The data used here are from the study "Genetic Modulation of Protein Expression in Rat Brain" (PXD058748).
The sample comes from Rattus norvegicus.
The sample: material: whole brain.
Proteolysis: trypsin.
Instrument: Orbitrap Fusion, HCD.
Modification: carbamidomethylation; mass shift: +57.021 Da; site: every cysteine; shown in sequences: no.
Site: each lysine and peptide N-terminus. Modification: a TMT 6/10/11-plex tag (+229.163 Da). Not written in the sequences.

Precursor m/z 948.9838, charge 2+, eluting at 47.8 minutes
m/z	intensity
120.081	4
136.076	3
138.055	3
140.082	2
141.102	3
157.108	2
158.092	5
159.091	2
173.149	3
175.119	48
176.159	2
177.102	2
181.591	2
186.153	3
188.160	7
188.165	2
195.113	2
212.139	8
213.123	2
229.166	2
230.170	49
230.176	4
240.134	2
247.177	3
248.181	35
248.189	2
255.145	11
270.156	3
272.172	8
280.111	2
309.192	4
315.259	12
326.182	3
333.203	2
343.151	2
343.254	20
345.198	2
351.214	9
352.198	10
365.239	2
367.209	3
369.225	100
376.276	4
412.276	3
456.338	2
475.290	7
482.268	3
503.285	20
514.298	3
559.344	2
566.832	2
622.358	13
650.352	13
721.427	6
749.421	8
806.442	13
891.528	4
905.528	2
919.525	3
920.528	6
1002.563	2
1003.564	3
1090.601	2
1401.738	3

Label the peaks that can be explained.
175.12: y1, 272.17: y2, 369.23: y3, 343.25: b1, 503.29: b2, 650.35: b3, 749.42: b4, 806.44: b5, 919.53: b6, 157.11: y1-18, 158.09: y1-17, 255.15: y2-17, 351.21: y3-18, 352.20: y3-17, 1002.56: b7-64, 315.26: a1, 475.29: a2, 622.36: a3, 721.43: a4, 891.53: a6, 195.11: int PP, 120.08: Imm-F, 230.17: cleaved tag

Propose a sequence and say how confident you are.
1. LCFVGLM(ox)SM(ox)IDPPR 0.99

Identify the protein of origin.
Sodium/potassium-transporting ATPase subunit alpha-2 (Atp1a2, P06686), residues 580 to 593; number of other genes with the same peptide: 1.

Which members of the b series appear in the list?
b1, b2, b3, b4, b5 and b6.

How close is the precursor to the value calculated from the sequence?
Error +1.1 ppm vs. calculated m/z 948.9828.